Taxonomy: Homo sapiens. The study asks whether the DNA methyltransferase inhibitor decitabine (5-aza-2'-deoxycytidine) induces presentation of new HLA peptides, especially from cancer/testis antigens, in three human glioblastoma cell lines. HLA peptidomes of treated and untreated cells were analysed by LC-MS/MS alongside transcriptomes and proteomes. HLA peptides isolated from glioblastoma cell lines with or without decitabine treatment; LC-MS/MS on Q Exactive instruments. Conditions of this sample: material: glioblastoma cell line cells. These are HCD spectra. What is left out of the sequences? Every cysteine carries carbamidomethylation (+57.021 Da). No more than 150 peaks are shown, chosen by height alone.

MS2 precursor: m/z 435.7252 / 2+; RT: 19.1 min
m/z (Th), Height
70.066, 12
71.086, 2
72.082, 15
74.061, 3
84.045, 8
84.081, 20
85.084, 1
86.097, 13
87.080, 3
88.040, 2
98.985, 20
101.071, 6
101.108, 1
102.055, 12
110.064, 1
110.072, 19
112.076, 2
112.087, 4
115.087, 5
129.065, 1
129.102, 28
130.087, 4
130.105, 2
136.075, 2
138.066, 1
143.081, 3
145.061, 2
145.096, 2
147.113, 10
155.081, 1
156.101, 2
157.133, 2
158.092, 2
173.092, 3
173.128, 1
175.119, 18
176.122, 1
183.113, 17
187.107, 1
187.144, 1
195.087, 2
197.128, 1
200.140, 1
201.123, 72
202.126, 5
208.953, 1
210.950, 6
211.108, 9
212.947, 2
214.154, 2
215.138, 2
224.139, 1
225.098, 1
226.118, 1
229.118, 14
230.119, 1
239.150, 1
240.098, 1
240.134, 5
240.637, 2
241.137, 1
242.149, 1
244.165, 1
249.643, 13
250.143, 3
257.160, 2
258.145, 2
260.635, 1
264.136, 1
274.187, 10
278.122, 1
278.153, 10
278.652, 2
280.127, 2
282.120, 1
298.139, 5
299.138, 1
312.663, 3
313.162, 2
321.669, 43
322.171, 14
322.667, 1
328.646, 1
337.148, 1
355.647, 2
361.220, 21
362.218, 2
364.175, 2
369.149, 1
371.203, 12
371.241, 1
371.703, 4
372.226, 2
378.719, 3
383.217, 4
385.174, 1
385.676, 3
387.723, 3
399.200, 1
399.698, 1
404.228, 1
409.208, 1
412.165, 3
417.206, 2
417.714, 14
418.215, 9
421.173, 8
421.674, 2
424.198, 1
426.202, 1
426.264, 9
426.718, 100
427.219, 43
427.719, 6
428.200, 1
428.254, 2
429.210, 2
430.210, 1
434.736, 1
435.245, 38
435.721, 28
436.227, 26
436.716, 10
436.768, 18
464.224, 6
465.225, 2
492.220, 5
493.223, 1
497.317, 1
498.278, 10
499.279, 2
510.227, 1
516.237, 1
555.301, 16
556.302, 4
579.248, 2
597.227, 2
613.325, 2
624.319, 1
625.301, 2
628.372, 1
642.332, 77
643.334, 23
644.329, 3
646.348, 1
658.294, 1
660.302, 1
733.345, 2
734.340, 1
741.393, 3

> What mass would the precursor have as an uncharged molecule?
From (m/z − 1.00728) × 2 we get 869.436 Da.

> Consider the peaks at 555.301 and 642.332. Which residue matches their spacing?
The two peaks differ by 87.031; this matches serine (S), residue mass 87.032.

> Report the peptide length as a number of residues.
It has 8 residues.

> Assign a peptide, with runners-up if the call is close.
EVSGHSVR
Confidence: 0.99

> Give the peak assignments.
imm(V): 72.082
imm(E-H2O): 84.045
a1: 102.055
imm(H): 110.072
imm(R-NH3): 112.087
internal-SG: 145.061
y1-NH3: 158.092
y1: 175.119
y1 isotope: 176.122
internal-VS: 187.107
internal-GH: 195.087
a2: 201.123
a2 isotope: 202.126
b2-H2O: 211.108
internal-HS: 225.098
b2: 229.118
b2 isotope: 230.119
y4++: 249.643
y4++ isotope: 250.143
y2-NH3: 257.160
y2: 274.187
y5++: 278.153
y5++ isotope: 278.652
internal-SGH: 282.120
b3-H2O: 298.139
b6++: 299.138
y6-H2O++: 312.663
y6-H2O++ isotope: 313.162
y6++: 321.669
y6++ isotope: 322.171
y3: 361.220
internal-SGHS: 369.149
y7++: 371.203
y7++ isotope: 371.703
parent-H2O++: 426.718
parent-H2O++ isotope: 427.219
parent-H2O++ 2nd isotope: 427.719
parent++: 435.721
parent++ isotope: 436.227
b5-H2O: 492.220
b5-H2O isotope: 493.223
y4: 498.278
y4 isotope: 499.279
b5: 510.227
y5: 555.301
y5 isotope: 556.302
b6-H2O: 579.248
y6-H2O: 624.319
y6-NH3: 625.301
y6: 642.332
y6 isotope: 643.334
y7: 741.393

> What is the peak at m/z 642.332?
Assignment for m/z 642.332: y6, i.e. the last 6 residues (SGHSVR), charge 1+.

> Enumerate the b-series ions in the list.
b2, b5 and b6.